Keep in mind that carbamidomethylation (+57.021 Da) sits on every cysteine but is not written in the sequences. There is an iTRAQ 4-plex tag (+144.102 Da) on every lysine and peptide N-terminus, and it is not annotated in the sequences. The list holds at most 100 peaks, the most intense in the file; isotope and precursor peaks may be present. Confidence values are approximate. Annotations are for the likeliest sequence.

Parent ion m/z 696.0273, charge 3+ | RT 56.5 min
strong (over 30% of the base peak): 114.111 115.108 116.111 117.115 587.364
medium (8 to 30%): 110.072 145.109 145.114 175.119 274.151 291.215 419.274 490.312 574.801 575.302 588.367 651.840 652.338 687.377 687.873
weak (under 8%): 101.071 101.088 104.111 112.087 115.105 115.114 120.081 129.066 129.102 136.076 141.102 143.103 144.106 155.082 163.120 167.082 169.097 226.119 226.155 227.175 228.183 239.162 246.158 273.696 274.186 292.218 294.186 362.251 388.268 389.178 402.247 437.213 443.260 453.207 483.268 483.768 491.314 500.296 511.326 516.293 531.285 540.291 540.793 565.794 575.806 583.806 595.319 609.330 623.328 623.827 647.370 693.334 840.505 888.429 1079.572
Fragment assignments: 291.215 y1, 362.251 y2, 419.274 y3, 490.312 y4, 587.364 y5, 294.186 y5++, 840.505 y8, 274.151 b1, 437.213 b2, 693.334 b4, 483.268 b5++, 1079.572 b6, 540.291 b6++, 274.186 y1-NH3, 402.247 y3-NH3, 531.285 b6-H2O++, 574.801 b7-H3PO4++, 623.328 b8-H3PO4++, 651.840 b9-H3PO4++, 246.158 a1, 129.066 internal-AG, 141.102 internal-PA-CO, 155.082 internal-PG, 169.097 internal-PA, 226.119 internal-PAG, 101.071 imm. Q, 136.076 imm. Y, 145.109 cleaved tag, 114.111 tag reporter, 115.105 tag reporter, 115.108 tag reporter, 115.114 tag reporter, 116.111 tag reporter, 117.115 tag reporter, 292.218 y1 isotope, 483.768 b5++ isotope, 491.314 y4 isotope, 540.793 b6++ isotope, 575.302 b7-H3PO4++ isotope, 575.806 b7-H3PO4++ 2nd isotope, 588.367 y5 isotope, 623.827 b8-H3PO4++ isotope, 652.338 b9-H3PO4++ isotope
Candidate peptides: {"EYQQKNS[Phospho]PGVPAGAK": "99%"}
Elemental formula: C80[13C]9H145N23[15N]3O29P | Calculated mass: 2085.0621 Da | Error: -1.0 ppm | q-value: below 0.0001 | From protein: Golgin subfamily A member 2 (Golga2, Q921M4) | Precursor neutral mass: 2085.060 Da

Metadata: The origin of the sample is Mus musculus. Conditions of this sample: material: primary astrocytes; extract: singly phosphorylated peptides; fraction: 2. enzyme=trypsin. Mass spectrometer used: Q Exactive.